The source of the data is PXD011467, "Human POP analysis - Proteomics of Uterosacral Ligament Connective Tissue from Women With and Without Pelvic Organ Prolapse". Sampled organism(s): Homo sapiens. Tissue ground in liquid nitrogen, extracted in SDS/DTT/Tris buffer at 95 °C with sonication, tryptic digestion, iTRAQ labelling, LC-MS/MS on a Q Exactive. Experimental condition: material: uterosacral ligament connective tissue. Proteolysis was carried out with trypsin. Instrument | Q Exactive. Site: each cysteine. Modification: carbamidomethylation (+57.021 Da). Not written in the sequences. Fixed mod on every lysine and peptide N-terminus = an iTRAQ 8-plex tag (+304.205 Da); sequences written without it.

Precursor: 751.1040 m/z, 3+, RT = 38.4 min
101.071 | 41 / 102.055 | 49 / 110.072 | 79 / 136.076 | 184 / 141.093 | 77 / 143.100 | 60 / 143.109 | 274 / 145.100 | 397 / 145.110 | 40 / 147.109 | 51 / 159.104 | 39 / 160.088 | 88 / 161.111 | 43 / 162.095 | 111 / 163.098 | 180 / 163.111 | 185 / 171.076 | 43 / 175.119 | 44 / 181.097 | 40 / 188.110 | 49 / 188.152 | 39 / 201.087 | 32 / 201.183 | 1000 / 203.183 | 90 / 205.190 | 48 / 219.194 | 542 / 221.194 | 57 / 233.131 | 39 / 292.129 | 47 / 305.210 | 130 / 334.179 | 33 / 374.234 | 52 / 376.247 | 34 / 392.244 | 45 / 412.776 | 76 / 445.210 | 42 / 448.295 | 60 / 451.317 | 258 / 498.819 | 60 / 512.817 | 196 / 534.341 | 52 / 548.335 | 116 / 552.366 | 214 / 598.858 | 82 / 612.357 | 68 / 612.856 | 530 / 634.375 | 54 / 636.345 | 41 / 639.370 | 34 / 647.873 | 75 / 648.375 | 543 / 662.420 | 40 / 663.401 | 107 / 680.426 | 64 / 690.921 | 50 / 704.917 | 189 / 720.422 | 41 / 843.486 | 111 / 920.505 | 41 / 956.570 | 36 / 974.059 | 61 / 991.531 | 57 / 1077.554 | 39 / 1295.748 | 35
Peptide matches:
1. SKAEAEALYQTK (prob. 99%)
Modifications: only the fixed ones
Formula: C79[13C]21H167N24[15N]3O30
Calculated monoisotopic mass: 2250.2988 Da
Mass error: -3.8 ppm
Matched intensity: 40%
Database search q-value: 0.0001
Neutral mass: 2250.290 Da
Order not shown by the fragments: none
Ions assigned: 101.071 [Imm-Q] | 102.055 [Imm-E] | 136.076 [Imm-Y] | 305.210 [cleaved tag] | 392.244 [b(1)] | 412.776 [b(2) 2+] | 448.295 [b(3) 2+] | 451.317 [y(1)] | 512.817 [b(4) 2+] | 548.335 [b(5) 2+] | 552.366 [y(2)] | 612.856 [b(6) 2+] | 639.370 [b(7)-H2O 2+] | 648.375 [b(7) 2+] | 662.420 [y(3)-H2O] | 663.401 [y(3)-NH3] | 680.426 [y(3)] | 704.917 [b(8) 2+] | 843.486 [y(4)] | 956.570 [y(5)] | 1295.748 [b(7)]